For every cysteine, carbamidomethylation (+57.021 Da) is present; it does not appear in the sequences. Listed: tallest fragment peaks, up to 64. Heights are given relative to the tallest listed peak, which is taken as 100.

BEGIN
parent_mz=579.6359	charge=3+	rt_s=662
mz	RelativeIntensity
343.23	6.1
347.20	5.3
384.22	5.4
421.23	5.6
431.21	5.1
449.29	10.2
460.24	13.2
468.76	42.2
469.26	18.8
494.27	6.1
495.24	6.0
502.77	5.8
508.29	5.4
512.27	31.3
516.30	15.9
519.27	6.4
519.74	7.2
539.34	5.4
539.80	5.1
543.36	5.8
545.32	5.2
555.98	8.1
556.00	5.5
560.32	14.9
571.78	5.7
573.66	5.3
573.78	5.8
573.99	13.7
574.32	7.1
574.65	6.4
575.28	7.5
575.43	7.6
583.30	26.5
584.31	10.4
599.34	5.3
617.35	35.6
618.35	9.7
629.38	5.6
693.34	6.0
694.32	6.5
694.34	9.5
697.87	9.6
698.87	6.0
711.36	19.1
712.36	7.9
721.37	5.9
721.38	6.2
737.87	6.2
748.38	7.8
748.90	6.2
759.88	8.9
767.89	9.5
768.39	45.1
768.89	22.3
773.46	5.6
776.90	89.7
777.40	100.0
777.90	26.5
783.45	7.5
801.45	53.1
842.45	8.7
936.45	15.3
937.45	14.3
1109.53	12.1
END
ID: AIGTGKTATPQQAQEVH
Confidence: confident
Competing matches: n/a
Mods: none
Calculated mass: 1735.8853 Da
Matched intensity: 43%
Bond coverage: 11 of 16
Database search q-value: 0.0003
Protein's organism: Homo sapiens
Precursor neutral mass: 1735.886 Da
Cleavage: one end was not made by the enzyme
Fragment matches:
* 343.23 = b4
* 384.22 = y3
* 468.76 = y8++
* 494.27 = y4-H2O
* 512.27 = y4
* 519.27 = y9++
* 555.98 = y16+++
* 573.99 = precursor-H2O+++
* 583.30 = y5
* 584.31 = y5 isotope
* 629.38 = b7
* 693.34 = y6-H2O
* 694.34 = y6-NH3
* 697.87 = y13++
* 711.36 = y6
* 712.36 = y6 isotope
* 748.38 = y14++
* 767.89 = y15-H2O++
* 776.90 = y15++
* 783.45 = b9-H2O
* 801.45 = b9
* 936.45 = y8

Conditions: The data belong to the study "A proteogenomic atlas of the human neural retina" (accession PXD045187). Organism of origin: Homo sapiens. Sample conditions: material: neural retina; clinical group: healthy (no visual impairment). Enzymatic digestion was performed using chymotrypsin. Instrument used: timsTOF Pro 2. Expect fragment mass errors of up to 0.5 m/z.